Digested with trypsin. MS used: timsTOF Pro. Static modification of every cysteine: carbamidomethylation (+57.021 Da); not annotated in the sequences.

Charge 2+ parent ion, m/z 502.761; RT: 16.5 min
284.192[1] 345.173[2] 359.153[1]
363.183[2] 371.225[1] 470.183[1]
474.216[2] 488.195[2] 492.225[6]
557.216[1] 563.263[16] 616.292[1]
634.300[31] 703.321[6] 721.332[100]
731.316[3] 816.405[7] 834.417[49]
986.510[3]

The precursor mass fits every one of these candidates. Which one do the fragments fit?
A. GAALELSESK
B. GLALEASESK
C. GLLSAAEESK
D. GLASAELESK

(C)
Ion types: b and y; matched: 1 for A, 2 for B, 8 for C and 2 for D.

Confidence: 0.99
Ion assignments:
m/z 284.19: b3
m/z 345.17: y3-H2O
m/z 359.15: int(SAAE)
m/z 363.18: y3
m/z 371.23: b4
m/z 474.22: y4-H2O
m/z 492.23: y4
m/z 563.26: y5
m/z 616.29: y6-H2O
m/z 634.30: y6
m/z 703.32: y7-H2O
m/z 721.33: y7
m/z 816.41: y8-H2O
m/z 834.42: y8